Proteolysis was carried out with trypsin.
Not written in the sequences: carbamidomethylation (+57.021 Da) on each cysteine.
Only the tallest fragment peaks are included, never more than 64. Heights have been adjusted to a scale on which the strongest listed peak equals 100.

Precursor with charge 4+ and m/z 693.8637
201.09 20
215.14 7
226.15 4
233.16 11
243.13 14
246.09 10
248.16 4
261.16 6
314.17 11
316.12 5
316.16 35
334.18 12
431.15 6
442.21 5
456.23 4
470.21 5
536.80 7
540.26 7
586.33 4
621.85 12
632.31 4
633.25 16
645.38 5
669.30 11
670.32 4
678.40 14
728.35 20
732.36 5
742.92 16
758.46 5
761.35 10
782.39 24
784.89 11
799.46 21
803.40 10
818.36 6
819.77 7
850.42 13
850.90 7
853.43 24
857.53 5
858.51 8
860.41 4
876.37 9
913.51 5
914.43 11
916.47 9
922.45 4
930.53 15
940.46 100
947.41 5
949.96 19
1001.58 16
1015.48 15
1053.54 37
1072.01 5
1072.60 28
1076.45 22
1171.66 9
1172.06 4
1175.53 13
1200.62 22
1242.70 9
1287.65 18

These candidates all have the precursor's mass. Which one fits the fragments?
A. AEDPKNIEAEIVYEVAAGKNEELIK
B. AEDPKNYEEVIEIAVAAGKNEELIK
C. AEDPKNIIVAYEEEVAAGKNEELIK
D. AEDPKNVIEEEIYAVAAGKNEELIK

AEDPKNYEEVIEIAVAAGKNEELIK, listed as B.

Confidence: 99%
Peaks accounted for:
1072.60 y10
1076.45 b9
799.46 y15²⁺
201.09 b2
1001.58 y9
742.92 y14²⁺
930.53 y8
678.40 y13²⁺
1175.53 b10
621.85 y12²⁺
314.17 internal-EIA
761.35 internal-PKNYEE
1242.70 y12
1171.66 y11
536.80 y10²⁺
819.77 y22³⁺
818.36 b7
316.12 b3
913.51 y17²⁺
947.41 b8
586.33 y11²⁺